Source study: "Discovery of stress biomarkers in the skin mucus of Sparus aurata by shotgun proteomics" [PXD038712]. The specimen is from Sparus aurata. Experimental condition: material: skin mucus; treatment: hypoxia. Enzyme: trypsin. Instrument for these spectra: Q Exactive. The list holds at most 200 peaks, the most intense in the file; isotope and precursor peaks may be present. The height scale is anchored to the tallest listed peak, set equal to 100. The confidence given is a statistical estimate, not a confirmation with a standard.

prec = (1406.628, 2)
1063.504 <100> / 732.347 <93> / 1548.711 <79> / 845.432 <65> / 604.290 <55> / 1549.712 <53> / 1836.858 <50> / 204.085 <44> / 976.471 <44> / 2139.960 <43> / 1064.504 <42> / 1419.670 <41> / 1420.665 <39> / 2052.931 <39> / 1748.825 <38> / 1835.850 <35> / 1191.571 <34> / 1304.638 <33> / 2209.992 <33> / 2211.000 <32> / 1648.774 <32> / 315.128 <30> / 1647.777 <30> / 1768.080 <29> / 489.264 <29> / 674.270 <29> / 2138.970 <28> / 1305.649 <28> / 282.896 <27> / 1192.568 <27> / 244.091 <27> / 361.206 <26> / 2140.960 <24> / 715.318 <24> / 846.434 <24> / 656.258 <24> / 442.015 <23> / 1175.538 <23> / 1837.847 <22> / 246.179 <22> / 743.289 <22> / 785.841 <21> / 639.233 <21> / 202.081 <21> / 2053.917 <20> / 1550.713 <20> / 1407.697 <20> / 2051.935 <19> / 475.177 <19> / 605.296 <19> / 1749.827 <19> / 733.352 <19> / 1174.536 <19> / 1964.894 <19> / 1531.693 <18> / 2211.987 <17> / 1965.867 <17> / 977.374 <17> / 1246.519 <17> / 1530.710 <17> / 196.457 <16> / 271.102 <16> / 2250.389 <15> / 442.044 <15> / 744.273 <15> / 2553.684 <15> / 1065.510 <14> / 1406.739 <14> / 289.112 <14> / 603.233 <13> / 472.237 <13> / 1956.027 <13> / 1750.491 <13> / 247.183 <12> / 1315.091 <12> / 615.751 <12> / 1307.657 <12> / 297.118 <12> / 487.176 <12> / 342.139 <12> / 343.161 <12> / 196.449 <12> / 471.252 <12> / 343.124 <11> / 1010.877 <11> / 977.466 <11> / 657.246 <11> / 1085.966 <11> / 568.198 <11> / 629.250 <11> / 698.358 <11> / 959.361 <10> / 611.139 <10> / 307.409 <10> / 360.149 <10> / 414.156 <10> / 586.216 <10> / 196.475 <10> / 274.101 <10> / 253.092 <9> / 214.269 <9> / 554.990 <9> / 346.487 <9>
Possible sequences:
1. SNSADQASSESTVEDLQSMIQDQDVK (confident, 99%)
Elemental formula: C111H182N32O51S | Calculated mass: 2811.2352 Da | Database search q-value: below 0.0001 | Source protein: Kinectin 1 (KTN1, A0A671USX8) | Residues: 775-800 | Precursor neutral mass: 2811.241 Da | Residues the ladder does not order: S1-N2, V25-K26
Ions assigned:
- y9, 1063.504
- y6, 732.347
- y13, 1548.711
- y7, 845.432
- y5, 604.290
- y13 M+1, 1549.712
- y16 M+1, 1836.858
- y8, 976.471
- y19 M+1, 2139.960
- y9 M+1, 1064.504
- y12, 1419.670
- y12 M+1, 1420.665
- y18 M+1, 2052.931
- y15, 1748.825
- y16, 1835.850
- y10, 1191.571
- y11, 1304.638
- y20, 2209.992
- y20 M+1, 2211.000
- y14 M+1, 1648.774
- ADQ internal, 315.128
- y14, 1647.777
- y4, 489.264
- b7, 674.270
- y19, 2138.970
- y11 M+1, 1305.649
- y10 M+1, 1192.568
- DQ internal, 244.091
- y3, 361.206
- y19 M+2, 2140.960
- y6-NH3, 715.318
- y7 M+1, 846.434
- b7-H2O, 656.258
- y10-NH3 M+1, 1175.538
- y16 M+2, 1837.847
- y2, 246.179
- b8-H2O, 743.289
- b2, 202.081
- y18 M+2, 2053.917
- y13 M+2, 1550.713
- y18, 2051.935
- b5, 475.177
- y5 M+1, 605.296
- y15 M+1, 1749.827
- y6 M+1, 733.352
- y10-NH3, 1174.536
- y17, 1964.894
- y13-NH3, 1531.693
- y20 M+2, 2211.987
- b10, 977.374
- b13-H2O, 1246.519
- y13-H2O, 1530.710
- b3-H2O, 271.102
- b8-NH3, 744.273
- y9 M+2, 1065.510
- b3, 289.112
- b6, 603.233
- y4-NH3, 472.237
- QDQD internal, 487.176
- b4-H2O, 342.139
- QDV internal, 343.161
- y4-H2O, 471.252
- b4-NH3, 343.124
- b7-NH3, 657.246
- b10-H2O, 959.361
- b4, 360.149
- SAD internal, 274.101